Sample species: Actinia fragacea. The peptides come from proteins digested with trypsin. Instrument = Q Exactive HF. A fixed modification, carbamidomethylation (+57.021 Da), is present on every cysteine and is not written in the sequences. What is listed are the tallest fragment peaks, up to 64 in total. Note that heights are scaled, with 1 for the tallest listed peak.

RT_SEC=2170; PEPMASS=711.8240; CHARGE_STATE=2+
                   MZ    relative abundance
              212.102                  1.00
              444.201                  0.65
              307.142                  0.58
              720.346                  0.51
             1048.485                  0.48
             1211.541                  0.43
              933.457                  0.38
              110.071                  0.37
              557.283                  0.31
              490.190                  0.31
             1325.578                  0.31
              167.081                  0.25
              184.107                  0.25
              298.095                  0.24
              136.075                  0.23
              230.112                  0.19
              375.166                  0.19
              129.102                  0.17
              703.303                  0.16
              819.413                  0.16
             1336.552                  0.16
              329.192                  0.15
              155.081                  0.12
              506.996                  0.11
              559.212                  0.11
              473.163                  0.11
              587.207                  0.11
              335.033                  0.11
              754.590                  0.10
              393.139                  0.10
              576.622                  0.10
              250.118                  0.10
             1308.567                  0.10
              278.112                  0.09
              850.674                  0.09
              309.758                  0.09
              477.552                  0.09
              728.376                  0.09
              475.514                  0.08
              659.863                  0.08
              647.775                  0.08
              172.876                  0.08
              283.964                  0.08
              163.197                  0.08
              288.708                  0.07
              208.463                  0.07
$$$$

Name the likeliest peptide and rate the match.
PNYDNVYLHCK - 0.99

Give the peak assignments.
| m/z | ion |
|---|---|
| 307.142 | y2 |
| 444.201 | y3 |
| 557.283 | y4 |
| 720.346 | y5 |
| 819.413 | y6 |
| 933.457 | y7 |
| 1048.485 | y8 |
| 1211.541 | y9 |
| 1325.578 | y10 |
| 212.102 | b2 |
| 375.166 | b3 |
| 490.190 | b4 |
| 703.303 | b6 |
| 129.102 | y1-H2O |
| 1308.567 | y10-NH3 |
| 473.163 | b4-NH3 |
| 587.207 | b5-NH3 |
| 184.107 | a2 |
| 250.118 | internal NY-CO |
| 278.112 | internal NY |
| 298.095 | internal HC |
| 393.139 | internal NYD |
| 110.071 | imm(H) |
| 136.075 | imm(Y) |

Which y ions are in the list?
y2, y3, y4, y5, y6, y7, y8, y9 and y10.